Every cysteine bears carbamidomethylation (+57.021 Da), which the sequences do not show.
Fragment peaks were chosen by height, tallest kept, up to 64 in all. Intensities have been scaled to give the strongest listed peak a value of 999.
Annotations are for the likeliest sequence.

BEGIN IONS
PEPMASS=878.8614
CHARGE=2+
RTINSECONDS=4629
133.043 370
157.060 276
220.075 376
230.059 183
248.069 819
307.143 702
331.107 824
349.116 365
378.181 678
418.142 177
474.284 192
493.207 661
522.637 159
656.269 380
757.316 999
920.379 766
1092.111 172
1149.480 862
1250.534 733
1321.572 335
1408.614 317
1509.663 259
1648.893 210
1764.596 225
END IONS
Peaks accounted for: a1 at 133.043, a2 at 220.075, b2-H2O at 230.059, b2 at 248.069, y2 at 307.143, b3-H2O at 331.107, b3 at 349.116, y3 at 378.181, b4-H2O at 418.142, y4 at 493.207, y5 at 656.269, y6 at 757.316, y7 at 920.379, y9 at 1149.480, y10 at 1250.534, y11 at 1321.572, y12 at 1408.614
Suggested sequence: CSTSATTQYTYDACK [99%]
Theoretical neutral mass: 1755.7080 Da | Bonds covered: 11 of 14

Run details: Sample organism: Trichoplax sp. H2. FASP digestion of pooled Trichoplax (10 or 30 animals), 0.8-3 ug peptide, nanoLC 75 cm C18 column with 460 min gradient, Q Exactive Plus. Sample conditions: material: whole animals. Protease: trypsin. Peptides were fragmented with HCD.